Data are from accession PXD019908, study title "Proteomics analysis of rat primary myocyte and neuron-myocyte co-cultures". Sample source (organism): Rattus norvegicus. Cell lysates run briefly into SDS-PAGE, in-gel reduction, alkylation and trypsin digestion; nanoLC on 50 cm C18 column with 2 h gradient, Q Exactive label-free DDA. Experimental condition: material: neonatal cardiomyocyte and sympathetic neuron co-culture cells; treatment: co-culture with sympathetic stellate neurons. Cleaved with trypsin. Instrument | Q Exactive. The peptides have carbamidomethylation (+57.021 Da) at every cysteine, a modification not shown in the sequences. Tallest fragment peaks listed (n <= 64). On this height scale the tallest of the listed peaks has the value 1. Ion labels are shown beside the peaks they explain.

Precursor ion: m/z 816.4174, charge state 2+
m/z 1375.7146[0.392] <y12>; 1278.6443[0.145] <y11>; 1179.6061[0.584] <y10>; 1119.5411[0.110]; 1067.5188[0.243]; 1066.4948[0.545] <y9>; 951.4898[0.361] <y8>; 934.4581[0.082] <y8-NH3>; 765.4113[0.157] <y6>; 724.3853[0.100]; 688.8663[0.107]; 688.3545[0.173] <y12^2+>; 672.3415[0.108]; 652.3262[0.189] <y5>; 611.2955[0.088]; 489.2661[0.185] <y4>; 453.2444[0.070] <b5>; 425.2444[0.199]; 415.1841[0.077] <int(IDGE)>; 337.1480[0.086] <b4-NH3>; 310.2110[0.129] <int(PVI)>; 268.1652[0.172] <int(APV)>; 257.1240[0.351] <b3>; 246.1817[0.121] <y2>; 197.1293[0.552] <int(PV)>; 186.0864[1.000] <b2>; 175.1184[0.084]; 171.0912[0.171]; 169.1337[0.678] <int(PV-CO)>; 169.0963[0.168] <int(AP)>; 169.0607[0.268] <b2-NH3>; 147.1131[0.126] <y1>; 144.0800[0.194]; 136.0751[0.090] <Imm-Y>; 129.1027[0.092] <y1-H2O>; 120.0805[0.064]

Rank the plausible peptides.
GQAPVIDGELYNEVK [0.99]

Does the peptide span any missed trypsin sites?
No missed cleavages.